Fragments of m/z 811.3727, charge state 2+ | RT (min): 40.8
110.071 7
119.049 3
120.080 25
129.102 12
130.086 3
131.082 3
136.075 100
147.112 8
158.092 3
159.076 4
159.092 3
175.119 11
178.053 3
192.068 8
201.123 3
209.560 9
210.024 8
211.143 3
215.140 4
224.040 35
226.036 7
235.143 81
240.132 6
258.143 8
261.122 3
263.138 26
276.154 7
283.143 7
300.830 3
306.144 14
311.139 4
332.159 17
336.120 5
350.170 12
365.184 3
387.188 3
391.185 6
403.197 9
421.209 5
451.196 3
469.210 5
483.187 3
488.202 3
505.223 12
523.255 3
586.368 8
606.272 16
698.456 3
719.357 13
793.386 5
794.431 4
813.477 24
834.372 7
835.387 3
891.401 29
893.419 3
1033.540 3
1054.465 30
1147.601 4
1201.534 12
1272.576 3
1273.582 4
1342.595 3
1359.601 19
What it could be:
* YVSAFYGDLTNDEK - 99%
Modifications: none; Elemental formula: C73H104N16O26; Theoretical neutral mass: 1620.7308 Da; Precursor error: +0.0 ppm; Intensity explained: 74%; Cleavages seen: 12 of 13; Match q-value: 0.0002; Order taken from the database: Y1-V2
Peak annotations:
110.071 7 unknown
119.049 3 unknown
120.080 25 imm. F
129.102 12 y1-H2O
130.086 3 y1-NH3
131.082 3 internal SA-CO
136.075 100 imm. Y
147.112 8 y1
158.092 3 unknown
159.076 4 internal SA
159.092 3 unknown
175.119 11 unknown
178.053 3 unknown
192.068 8 unknown
201.123 3 unknown
209.560 9 unknown
210.024 8 unknown
211.143 3 unknown
215.140 4 internal LT
224.040 35 unknown
226.036 7 unknown
235.143 81 a2
240.132 6 unknown
258.143 8 y2-H2O
261.122 3 unknown
263.138 26 b2
276.154 7 y2
283.143 7 internal FY-CO
300.830 3 unknown
306.144 14 internal SAF
311.139 4 internal FY
332.159 17 b3-H2O
336.120 5 internal YGD
350.170 12 b3
365.184 3 unknown
387.188 3 internal GDLT
391.185 6 y3
403.197 9 b4-H2O
421.209 5 b4
451.196 3 unknown
469.210 5 internal SAFY
483.187 3 internal FYGD
488.202 3 y4-NH3
505.223 12 y4
523.255 3 unknown
586.368 8 unknown
606.272 16 y5
698.456 3 unknown
719.357 13 y6
793.386 5 unknown
794.431 4 unknown
813.477 24 unknown
834.372 7 y7
835.387 3 unknown
891.401 29 y8
893.419 3 unknown
1033.540 3 unknown
1054.465 30 y9
1147.601 4 unknown
1201.534 12 y10
1272.576 3 y11
1273.582 4 y11 M+1
1342.595 3 unknown
1359.601 19 y12

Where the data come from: Enzymatic digestion was performed using trypsin. Data were collected on Q Exactive HF.